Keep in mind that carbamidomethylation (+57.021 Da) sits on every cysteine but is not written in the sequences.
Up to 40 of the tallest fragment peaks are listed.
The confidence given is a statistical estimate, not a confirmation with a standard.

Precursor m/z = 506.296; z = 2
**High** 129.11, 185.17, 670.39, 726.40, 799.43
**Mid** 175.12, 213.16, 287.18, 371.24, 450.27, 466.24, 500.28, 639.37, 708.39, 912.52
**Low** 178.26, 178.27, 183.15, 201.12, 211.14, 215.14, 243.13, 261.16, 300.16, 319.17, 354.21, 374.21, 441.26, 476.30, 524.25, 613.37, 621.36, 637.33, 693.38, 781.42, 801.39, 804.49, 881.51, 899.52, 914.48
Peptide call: VLEGLEPVR [99%]
Modifications: none; Molecular formula: C45H78N12O14; Calculated mass: 1010.5760 Da; Share of listed intensity explained: 55%; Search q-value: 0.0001; Species: Rhizobium etli; Observed mass: 1010.577 Da; Residues whose order the peaks leave open: P7-V8
Annotation: y1 175.12 | a2 185.17 | b2 213.16 | internal LE-28 215.14 | internal LE 243.13 | internal LEG 300.16 | y3-17 354.21 | y3 371.24 | y4 500.28 | y5 613.37 | y6 670.39 | y7-18 781.42 | y7 799.43 | y8 912.52

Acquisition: The sample analysed here came from Rhizobium etli CFN 42. Recorded for this sample: strain: CFN42; material: free-living cells; setting: free-living culture; time: 6 h growth; medium: minimal medium with ammonium chloride and succinate. Digestion enzyme: trypsin. These are HCD spectra acquired on LTQ.